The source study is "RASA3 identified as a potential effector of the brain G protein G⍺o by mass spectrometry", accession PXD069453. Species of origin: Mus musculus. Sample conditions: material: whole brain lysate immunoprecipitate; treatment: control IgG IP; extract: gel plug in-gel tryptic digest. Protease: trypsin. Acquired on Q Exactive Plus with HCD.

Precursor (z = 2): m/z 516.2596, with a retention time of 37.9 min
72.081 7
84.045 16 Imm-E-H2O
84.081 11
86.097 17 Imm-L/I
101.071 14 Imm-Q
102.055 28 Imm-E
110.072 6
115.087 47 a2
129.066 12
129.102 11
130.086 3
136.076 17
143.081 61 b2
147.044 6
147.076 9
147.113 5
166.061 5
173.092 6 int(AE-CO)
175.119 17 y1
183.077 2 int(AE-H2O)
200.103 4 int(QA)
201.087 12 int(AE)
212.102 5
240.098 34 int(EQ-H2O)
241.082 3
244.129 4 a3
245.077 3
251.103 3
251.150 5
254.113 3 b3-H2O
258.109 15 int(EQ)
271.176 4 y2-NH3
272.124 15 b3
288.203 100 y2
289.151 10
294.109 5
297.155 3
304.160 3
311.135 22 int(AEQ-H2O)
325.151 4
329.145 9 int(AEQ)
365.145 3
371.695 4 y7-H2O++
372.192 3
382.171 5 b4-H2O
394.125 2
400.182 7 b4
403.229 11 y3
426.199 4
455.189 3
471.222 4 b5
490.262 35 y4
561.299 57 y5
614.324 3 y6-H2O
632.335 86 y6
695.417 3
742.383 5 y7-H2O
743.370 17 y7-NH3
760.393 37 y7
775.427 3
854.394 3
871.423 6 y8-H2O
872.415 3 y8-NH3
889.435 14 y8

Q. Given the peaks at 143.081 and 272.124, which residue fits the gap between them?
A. The gap comes to 129.043. The residue that fits is glutamate (E), residue mass 129.043.

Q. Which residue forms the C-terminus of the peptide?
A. R (arginine).

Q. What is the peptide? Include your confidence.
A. AAEQAASDLR
Confidence: 0.99

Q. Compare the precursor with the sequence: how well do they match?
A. The theoretical m/z is 516.2594, which gives an error of +0.3 ppm.

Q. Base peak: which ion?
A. m/z 288.203 corresponds to y2, i.e. the last 2 residues (LR), charge 1+.

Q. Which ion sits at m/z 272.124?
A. m/z 272.124: b3, the first 3 residues (AAE), charge 1+.